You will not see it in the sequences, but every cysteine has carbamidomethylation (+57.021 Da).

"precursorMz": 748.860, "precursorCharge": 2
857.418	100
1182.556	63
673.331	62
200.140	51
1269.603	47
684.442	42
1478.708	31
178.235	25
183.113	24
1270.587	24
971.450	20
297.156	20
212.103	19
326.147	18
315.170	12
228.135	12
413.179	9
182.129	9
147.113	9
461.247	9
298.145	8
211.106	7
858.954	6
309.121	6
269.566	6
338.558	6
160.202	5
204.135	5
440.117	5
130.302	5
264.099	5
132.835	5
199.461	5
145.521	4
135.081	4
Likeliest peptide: QVSPNNPSPDWQK, 0.99
Modified residues: none | Backbone bonds with an ion: 7 of 12
Peak annotations: 147.11 y1; 461.25 y3; 673.33 y5; 857.42 y7; 971.45 y8; 1182.56 y10; 1269.60 y11; 228.14 b2; 315.17 b3; 211.11 b2-NH3; 297.16 b3-H2O; 298.15 b3-NH3; 200.14 a2; 212.10 int. PN; 326.15 int. PNN; 413.18 int. SPNN

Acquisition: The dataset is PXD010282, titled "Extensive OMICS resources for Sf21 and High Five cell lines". The study covers Spodoptera frugiperda and Trichoplusia ni. The sample: strain: High Five; material: cells; extract: tryptic peptides, high pH reversed-phase prefractionated; method: MaxQuant Andromeda peak list, HCD FTMS. Enzyme used for proteolysis: trypsin. These are deconvoluted peaks, so an ion of higher charge, the precursor included, can appear at its 1+ m/z.